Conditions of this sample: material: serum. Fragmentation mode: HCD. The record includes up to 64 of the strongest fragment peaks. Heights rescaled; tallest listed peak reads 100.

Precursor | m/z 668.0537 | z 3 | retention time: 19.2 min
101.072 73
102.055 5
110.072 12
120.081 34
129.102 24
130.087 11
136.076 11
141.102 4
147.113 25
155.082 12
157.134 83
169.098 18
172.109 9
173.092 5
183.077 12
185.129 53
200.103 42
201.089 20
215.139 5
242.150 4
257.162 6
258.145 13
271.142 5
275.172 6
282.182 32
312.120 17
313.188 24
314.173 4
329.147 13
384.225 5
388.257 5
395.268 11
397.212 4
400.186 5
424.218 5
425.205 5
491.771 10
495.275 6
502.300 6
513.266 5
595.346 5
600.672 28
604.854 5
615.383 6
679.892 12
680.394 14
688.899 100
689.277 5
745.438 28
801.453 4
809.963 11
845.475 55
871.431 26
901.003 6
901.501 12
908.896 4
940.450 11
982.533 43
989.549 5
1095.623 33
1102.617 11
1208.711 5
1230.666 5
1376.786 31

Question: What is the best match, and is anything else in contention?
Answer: LAQAELPAILHTELNLQK, probability 99%

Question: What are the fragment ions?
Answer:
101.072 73 Q immonium
102.055 5 E immonium
110.072 12 H immonium
120.081 34 ?
129.102 24 y1-H2O
130.087 11 y1-NH3
136.076 11 ?
141.102 4 PA-CO internal
147.113 25 y1
155.082 12 ?
157.134 83 a2
169.098 18 PA internal
172.109 9 AQ-CO internal
173.092 5 AE-CO internal
183.077 12 AE-H2O internal
185.129 53 b2
200.103 42 AQ internal
201.089 20 AE internal
215.139 5 ?
242.150 4 LQ internal
257.162 6 y2-H2O
258.145 13 y2-NH3
271.142 5 AQA internal
275.172 6 y2
282.182 32 LPA internal
312.120 17 ?
313.188 24 b3
314.173 4 AEL internal
329.147 13 QAE internal
384.225 5 b4
388.257 5 y3
395.268 11 LPAI internal
397.212 4 ?
400.186 5 AQAE internal
424.218 5 ?
425.205 5 ?
491.771 10 y8²⁺
495.275 6 ?
502.300 6 y4
513.266 5 b5
595.346 5 ?
600.672 28 ?
604.854 5 y10²⁺
615.383 6 y5
679.892 12 y12-H2O²⁺
680.394 14 y12-H2O²⁺ isotope
688.899 100 y12²⁺
689.277 5 ?
745.438 28 y13²⁺
801.453 4 y14-NH3²⁺
809.963 11 y14²⁺
845.475 55 y7
871.431 26 ?
901.003 6 y16-NH3²⁺
901.501 12 y16-NH3²⁺ isotope
908.896 4 ?
940.450 11 ?
982.533 43 y8
989.549 5 ?
1095.623 33 y9
1102.617 11 ?
1208.711 5 y10
1230.666 5 ?
1376.786 31 y12

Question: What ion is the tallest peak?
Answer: The signal at m/z 688.899 is annotated y12²⁺: the last 12 residues (PAILHTELNLQK), charge 2+.

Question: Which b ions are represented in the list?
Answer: b2, b3, b4 and b5.